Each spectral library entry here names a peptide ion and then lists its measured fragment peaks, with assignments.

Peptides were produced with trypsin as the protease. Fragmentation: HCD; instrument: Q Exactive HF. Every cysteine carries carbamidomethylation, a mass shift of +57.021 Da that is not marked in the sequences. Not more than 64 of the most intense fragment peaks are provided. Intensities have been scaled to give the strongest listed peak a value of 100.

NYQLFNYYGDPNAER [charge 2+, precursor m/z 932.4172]
120.081|8 (immonium F)
129.066|2
129.102|7
131.081|2
136.076|16 (immonium Y)
146.060|2
147.113|3
159.076|2
171.113|3
175.119|14 (y1)
181.097|4
197.128|3
199.108|3
214.155|6 (internal QL-CO)
233.092|4
242.150|6 (internal QL)
244.166|2
250.119|25 (a2)
251.126|2
261.088|2 (b2-NH3)
262.119|4 (internal FN)
278.114|14 (b2)
292.130|7 (internal YQ)
295.141|4
302.114|2
304.162|3 (y2)
330.108|2
372.120|3
375.200|4 (y3)
388.159|3 (b3-H2O)
389.146|7 (b3-NH3)
389.218|2 (internal QLF)
405.214|2 (internal YQL)
406.172|39 (b3)
415.196|2
425.182|2 (internal FNY)
433.209|2
486.237|2
502.231|2 (b4-NH3)
519.257|9 (b4)
569.268|6 (y5-NH3)
586.295|100 (y5)
621.305|2
649.301|4 (b5-NH3)
666.326|2 (b5)
701.320|4 (y6)
758.344|16 (y7)
763.341|2 (b6-NH3)
921.407|22 (y8)
926.407|2 (b7-NH3)
943.434|2 (b7)
1005.536|11
1084.469|15 (y9)
1181.489|3 (y10-NH3)
1198.514|24 (y10)
1232.665|3
1328.555|3 (y11-NH3)
1333.712|2
1345.581|25 (y11)
1356.554|2
1441.657|2
1458.668|14 (y12)
1569.697|2 (y13-NH3)
1586.728|3 (y13)
Estimated confidence: 99%

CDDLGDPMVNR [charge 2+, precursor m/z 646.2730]
120.081|30
129.102|19
130.086|4
133.043|22 (a1)
136.076|25
143.082|3
147.113|7
157.060|4
158.092|5 (y1-NH3)
159.077|3
171.113|3 (internal LG)
173.092|3
173.128|3
175.119|26 (y1)
181.097|3
185.056|9
185.164|4
187.071|3
201.124|6
215.139|5
230.059|10
233.165|13
246.155|4
248.070|5 (a2)
258.109|3
259.038|4
261.159|10
268.166|4
276.065|19 (b2)
277.118|3
288.203|4
289.162|7 (y2)
292.130|3
371.196|3
373.082|5 (b3-H2O)
374.065|5
388.231|3 (y3)
389.252|5
391.092|47 (b3)
476.182|3
497.261|4
596.330|3
599.299|6 (y5-NH3)
610.326|4
611.318|4
616.324|100 (y5)
619.344|3
628.341|15
629.326|12
667.366|6
731.350|4 (y6)
738.365|4
739.366|5
788.373|24 (y7)
830.430|8
867.425|4
894.407|6
901.458|9 (y8)
959.472|5
1007.491|4
1016.483|9 (y9)
1029.487|3
1030.489|8
1131.510|4 (y10)
Estimated confidence: 99%